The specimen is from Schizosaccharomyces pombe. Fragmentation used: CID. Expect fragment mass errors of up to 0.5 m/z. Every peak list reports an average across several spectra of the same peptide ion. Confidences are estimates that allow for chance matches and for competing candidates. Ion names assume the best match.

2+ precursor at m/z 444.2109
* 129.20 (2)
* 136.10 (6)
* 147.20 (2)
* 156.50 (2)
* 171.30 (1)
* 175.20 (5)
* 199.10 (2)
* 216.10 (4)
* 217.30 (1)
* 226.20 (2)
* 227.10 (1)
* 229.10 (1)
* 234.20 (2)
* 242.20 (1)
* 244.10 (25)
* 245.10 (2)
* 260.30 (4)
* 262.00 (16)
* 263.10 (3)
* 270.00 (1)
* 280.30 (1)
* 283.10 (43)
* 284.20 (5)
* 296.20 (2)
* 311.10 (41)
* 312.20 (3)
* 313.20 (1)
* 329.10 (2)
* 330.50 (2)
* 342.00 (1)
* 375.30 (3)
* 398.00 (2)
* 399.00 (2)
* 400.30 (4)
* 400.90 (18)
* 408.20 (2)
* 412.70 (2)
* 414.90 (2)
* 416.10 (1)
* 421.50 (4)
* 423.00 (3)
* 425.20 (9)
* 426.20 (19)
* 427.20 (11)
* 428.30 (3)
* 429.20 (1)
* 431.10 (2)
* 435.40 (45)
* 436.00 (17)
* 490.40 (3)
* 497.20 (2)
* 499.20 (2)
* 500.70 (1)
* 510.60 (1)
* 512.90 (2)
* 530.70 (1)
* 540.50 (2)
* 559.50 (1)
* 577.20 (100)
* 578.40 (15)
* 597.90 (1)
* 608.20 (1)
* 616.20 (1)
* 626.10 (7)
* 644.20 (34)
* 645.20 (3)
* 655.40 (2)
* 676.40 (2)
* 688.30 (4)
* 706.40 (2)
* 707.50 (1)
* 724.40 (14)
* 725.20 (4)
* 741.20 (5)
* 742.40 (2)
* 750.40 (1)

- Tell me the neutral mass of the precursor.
  The value is 886.407 Da, the product of (m/z − 1.00728) and 2.

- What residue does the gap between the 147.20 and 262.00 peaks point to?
  A residue mass of 115.03, that of aspartate (D), matches the observed gap of 114.80.

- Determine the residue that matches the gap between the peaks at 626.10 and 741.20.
  That is a gap of 115.10, so it matches aspartate (D) (residue mass 115.03).

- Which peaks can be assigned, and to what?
  147.20  y(1) +K
262.00  y(2) +D
375.30  y(3) +L
577.20  y(5) +SD
724.40  y(6) +F
311.10  b(2) +YF
626.10  b(5) +SDL
741.20  b(6) +D
244.10  y(2)-H2O
283.10  a(2)
435.40  precursor-H2O++
436.00  precursor-NH3++

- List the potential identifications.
  YFSDLDK
Assignment confidence: confident

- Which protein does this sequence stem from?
  Thiamine thiazole synthase (thi2, P40998), residues 67 to 73.